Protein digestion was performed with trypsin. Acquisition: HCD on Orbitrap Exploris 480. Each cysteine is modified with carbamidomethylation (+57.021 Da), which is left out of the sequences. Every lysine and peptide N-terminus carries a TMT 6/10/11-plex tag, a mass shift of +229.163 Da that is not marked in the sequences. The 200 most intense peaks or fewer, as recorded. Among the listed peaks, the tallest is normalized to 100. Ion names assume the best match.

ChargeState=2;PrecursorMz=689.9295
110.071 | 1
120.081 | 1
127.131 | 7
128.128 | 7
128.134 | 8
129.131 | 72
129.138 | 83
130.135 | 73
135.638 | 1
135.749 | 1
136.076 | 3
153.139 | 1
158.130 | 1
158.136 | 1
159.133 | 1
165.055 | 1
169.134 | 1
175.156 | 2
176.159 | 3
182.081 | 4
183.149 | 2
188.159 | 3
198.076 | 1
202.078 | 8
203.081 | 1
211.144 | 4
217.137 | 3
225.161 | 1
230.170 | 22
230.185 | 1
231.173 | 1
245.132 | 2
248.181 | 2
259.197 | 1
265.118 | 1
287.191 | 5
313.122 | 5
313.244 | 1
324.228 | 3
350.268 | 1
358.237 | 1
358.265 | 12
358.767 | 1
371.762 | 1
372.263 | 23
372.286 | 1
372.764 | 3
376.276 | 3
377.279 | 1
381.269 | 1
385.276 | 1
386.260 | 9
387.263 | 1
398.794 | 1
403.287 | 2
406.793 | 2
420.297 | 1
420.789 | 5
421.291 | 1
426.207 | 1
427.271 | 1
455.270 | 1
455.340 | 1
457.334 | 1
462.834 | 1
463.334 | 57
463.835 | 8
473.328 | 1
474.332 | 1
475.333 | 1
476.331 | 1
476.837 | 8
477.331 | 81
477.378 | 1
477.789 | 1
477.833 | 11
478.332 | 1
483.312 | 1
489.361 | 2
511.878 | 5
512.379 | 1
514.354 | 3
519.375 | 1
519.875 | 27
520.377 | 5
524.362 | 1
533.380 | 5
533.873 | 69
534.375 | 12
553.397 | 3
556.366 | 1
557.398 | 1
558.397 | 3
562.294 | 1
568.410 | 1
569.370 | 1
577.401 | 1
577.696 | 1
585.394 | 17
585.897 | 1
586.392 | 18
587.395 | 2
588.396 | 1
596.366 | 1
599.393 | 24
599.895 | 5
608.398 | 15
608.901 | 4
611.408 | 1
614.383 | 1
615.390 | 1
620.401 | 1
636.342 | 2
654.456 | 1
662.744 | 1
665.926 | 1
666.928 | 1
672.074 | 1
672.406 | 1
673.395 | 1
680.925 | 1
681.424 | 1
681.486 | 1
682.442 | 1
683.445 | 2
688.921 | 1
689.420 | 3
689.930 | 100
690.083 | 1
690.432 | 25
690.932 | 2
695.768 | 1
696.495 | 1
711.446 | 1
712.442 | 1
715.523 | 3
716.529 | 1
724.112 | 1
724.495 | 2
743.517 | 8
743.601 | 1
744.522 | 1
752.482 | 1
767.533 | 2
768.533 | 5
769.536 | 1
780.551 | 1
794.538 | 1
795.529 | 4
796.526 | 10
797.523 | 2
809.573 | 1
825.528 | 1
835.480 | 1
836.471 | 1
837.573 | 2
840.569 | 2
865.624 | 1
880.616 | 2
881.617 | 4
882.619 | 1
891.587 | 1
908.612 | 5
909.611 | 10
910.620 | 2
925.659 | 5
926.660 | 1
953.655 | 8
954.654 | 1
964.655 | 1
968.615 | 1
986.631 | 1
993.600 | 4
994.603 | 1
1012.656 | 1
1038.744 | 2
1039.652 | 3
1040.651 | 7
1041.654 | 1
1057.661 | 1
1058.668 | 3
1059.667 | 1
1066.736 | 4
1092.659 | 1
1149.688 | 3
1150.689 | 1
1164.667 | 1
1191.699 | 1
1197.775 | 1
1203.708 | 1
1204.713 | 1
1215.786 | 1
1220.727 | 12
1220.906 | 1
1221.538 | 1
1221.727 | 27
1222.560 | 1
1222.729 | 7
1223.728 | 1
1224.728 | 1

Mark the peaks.
parent 2+ 689.930, tag reporter 129.138, b5 2+ 477.331, tag reporter 130.135, tag reporter 129.131, b6 2+ 533.873, parent 2+ isotope 690.432, b7 2+ 599.393, cleaved tag 230.170, b6 2+ isotope 534.375, a2 358.265, b5 2+ isotope 477.833, b2 386.260, b5 953.655, tag reporter 128.134, b3 743.517, tag reporter 127.131, tag reporter 128.128, b4 2+ 420.789, y2 313.122, a5 925.659, b7 2+ isotope 599.895, b1 287.191, y6 993.600, b6 1066.736, y1 182.081, a3 715.523, imm(Y) 136.076, int PII 324.228, y5 636.342, a6 1038.744, parent 2+ 2nd isotope 690.932, b4 840.569, int KPII 681.486, parent-H2O 2+ 680.925, a1 259.197, b5 isotope 954.654, b3 isotope 744.522, y6 isotope 994.603, y3 426.207, cleaved tag isotope 231.173, int PIIM 455.270, b2 isotope 387.263, y7 1092.659, b7 1197.775, a5 isotope 926.660, b4 2+ isotope 421.291, b5 2+ 2nd isotope 478.332, parent-H2O 2+ isotope 681.424, a3 isotope 716.529

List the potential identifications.
GVKPIIMY (confident, 99%)

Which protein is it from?
Efflux RND transporter permease subunit (EG352_11405, A0A5R9PKL1, Chryseobacterium indologenes), residues 319 to 326; number of other genes with the same peptide: 2.